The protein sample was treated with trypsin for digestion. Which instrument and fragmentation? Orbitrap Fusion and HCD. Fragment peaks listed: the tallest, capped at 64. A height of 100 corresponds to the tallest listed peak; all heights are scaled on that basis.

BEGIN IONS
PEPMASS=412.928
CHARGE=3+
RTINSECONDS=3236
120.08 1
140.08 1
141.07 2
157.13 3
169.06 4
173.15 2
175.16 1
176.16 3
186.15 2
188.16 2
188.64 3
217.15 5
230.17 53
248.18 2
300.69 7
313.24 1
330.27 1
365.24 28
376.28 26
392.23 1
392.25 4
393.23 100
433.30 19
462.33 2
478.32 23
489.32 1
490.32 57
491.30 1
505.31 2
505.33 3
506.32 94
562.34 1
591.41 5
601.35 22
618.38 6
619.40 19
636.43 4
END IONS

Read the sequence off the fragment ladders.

Precursor m/z 412.928, charge 3+, neutral mass 1235.762 Da.

y ions in order from the C-terminus, measured from water plus a proton (19.018):
y1 376.28: +357.26 = K(+229.16)
y2 433.30: +57.02 = G
y3 490.32: +57.02 = G
y4 618.38: +128.06 = Q
What is left from the last y ion to MH+: 618.39 = an unassigned stretch

b ladder, starting at 1.007 for a proton, read from the N-terminus:
b1 393.23: +392.22 = Y with the terminal +229.16
b2 506.32: +113.09 = L/I
b3 619.40: +113.08 = L/I

The spectrum is assigned to (+229.16)-YLLQGGK(+229.16), calculated mass 1235.764 Da. The ladders do not distinguish L from I.

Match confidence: near certain
Labelled peaks: 376.28 is y1 | 188.64 is y1²⁺ | 433.30 is y2 | 217.15 is y2²⁺ | 490.32 is y3 | 618.38 is y4 | 393.23 is b1 | 506.32 is b2 | 619.40 is b3 | 601.35 is y4-NH3 | 365.24 is a1 | 478.32 is a2 | 591.41 is a3 | 230.17 is intact tag